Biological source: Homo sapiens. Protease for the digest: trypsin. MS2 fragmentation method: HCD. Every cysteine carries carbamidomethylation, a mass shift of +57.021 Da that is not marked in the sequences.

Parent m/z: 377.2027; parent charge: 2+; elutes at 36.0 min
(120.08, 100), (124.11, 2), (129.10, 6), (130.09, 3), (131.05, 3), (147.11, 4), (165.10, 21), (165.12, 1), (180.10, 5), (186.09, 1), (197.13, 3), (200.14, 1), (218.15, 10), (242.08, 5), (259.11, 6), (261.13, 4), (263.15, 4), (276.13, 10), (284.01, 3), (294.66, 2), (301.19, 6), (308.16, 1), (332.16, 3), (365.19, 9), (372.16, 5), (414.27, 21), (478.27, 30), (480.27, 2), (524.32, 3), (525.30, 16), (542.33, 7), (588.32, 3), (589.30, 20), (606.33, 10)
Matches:
  FQLM[+15.9949]AK, 99%
Modifications: oxidation on M4
Chemical formula: C34H56N8O9S
Theoretical neutral mass: 752.3891 Da
Explained intensity: 75%
Backbone bonds with an ion: 5 of 5
Source protein: Probable RNA-binding protein 23 (RBM23, Q86U06)
Residues: 367-372
Precursor neutral mass: 752.391 Da
Residues whose order the peaks leave open: none
Peaks accounted for: 147.11 y1, 218.15 y2, 365.19 y3, 478.27 y4, 606.33 y5, 276.13 b2, 129.10 y1-H2O, 130.09 y1-NH3, 200.14 y2-H2O, 301.19 y3-CH4SO, 414.27 y4-CH4SO, 542.33 y5-CH4SO, 589.30 y5-NH3, 259.11 b2-NH3, 261.13 LM[+15.9949] internal, 332.16 LM[+15.9949]A internal, 120.08 Imm-F